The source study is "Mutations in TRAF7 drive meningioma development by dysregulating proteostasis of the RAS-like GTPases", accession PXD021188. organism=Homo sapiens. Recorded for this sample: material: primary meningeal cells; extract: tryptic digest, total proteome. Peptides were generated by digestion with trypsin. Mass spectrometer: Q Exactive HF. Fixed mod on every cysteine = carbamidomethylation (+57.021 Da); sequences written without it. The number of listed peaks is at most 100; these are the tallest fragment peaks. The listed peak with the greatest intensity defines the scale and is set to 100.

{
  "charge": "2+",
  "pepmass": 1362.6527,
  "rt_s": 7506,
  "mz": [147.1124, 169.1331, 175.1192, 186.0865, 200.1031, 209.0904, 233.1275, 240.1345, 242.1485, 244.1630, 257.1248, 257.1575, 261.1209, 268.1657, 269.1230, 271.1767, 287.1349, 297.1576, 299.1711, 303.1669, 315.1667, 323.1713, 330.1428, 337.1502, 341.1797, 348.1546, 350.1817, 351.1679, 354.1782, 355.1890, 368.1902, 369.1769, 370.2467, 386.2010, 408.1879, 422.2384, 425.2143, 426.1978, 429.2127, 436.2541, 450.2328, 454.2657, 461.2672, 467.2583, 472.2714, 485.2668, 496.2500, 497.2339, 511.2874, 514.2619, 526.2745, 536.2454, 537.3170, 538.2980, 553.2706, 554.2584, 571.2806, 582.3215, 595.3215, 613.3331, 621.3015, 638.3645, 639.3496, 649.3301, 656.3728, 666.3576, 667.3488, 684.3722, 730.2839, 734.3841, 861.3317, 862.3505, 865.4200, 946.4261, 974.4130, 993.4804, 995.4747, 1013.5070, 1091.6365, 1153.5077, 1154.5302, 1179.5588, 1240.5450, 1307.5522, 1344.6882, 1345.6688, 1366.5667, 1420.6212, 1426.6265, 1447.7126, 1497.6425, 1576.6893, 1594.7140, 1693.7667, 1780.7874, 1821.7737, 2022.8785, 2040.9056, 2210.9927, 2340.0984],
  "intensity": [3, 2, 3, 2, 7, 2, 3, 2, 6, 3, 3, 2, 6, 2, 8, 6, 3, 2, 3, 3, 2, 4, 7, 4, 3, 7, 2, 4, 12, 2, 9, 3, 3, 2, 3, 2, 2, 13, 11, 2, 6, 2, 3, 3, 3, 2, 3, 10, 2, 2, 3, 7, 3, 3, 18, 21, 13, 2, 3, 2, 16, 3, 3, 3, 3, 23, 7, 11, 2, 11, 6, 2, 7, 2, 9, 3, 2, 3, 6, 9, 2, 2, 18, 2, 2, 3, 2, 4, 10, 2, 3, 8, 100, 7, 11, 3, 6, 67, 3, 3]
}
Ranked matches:
  QASVGAGIPYSVPAWSCQMICGSGLK [firm, 99%]
Monoisotopic mass: 2723.2870 Da; Error: +1.4 ppm; Share of listed intensity explained: 71%; Backbone bonds with an ion: 19 of 25; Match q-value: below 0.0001; Source protein: Acetyl-CoA acetyltransferase, cytosolic (ACAT2, Q9BWD1); Location: 72-97; Protein's organism: Homo sapiens
Fragment assignments:
y1 147.1124
y5 461.2672
y6 621.3015
y7 734.3841
y8 865.4200
y9 993.4804
y10 1153.5077
y11 1240.5450
y12 1426.6265
y13 1497.6425
y14 1594.7140
y15 1693.7667
y16 1780.7874
y18 2040.9056
b2 200.1031
b3 287.1349
b4 386.2010
b6 514.2619
b7 571.2806
b8 684.3722
y14-18 1576.6893
b3-18 269.1230
b4-18 368.1902
b4-17 369.1769
b5-18 425.2143
b5-17 426.1978
b6-18 496.2500
b6-17 497.2339
b7-18 553.2706
b7-17 554.2584
b8-18 666.3576
b8-17 667.3488
b11-18 1013.5070
a8 656.3728
GAG internal 186.0865
PY-28 internal 233.1275
AGI internal 242.1485
PY internal 261.1209
GIP internal 268.1657
GAGI internal 299.1711
ASVG internal 315.1667
PYS-18 internal 330.1428
PYS internal 348.1546